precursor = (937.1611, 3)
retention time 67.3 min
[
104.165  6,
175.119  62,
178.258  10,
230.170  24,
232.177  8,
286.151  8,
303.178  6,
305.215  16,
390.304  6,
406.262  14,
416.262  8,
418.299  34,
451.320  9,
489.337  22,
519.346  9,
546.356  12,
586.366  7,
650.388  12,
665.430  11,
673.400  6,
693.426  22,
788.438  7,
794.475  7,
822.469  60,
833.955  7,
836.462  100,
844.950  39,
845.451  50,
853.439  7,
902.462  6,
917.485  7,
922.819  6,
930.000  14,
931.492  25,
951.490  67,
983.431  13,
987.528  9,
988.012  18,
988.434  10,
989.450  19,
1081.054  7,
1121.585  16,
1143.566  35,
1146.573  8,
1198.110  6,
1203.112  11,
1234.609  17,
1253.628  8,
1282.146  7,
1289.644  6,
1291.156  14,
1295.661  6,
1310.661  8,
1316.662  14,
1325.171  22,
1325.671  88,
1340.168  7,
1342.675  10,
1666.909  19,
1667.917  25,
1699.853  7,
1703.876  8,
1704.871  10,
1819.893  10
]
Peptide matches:
1. (tmtpro)-TLMLNEDK(tmtpro)PADDYSAVLQR, carrying a sodium ion in place of a proton (+21.982 Da) at an undetermined site (high)
Protein: Sarcalumenin (Srl, Q7TQ48)
Organism: Mus musculus
Peak annotations:
| m/z | ion |
|---|---|
| 175.12 | y1 |
| 286.15 | y2-NH3 |
| 303.18 | y2 |
| 305.22 | tag ion |
| 406.26 | b1 |
| 416.26 | y3 |
| 519.35 | b2 |
| 586.37 | y5 |
| 650.39 | b3 |
| 673.40 | y6 |
| 788.44 | b8(2+) |
| 833.96 | y12(2+) |
| 836.46 | y7 |
| 902.46 | y13(2+) |
| 930.00 | b11(2+) |
| 931.49 | precursor-NH3(3+) |
| 951.49 | y8 |
| 1143.57 | b7 |
| 1234.61 | y11 |
| 1666.91 | y12 |
| 1667.92 | y12 isotope |

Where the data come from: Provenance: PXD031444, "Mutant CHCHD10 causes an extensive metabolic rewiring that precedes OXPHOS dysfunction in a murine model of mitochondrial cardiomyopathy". Source species: Mus musculus. Conditions of this sample: material: heart. Protein digestion was performed with trypsin. Note that the data were acquired on Orbitrap Fusion Lumos with HCD fragmentation.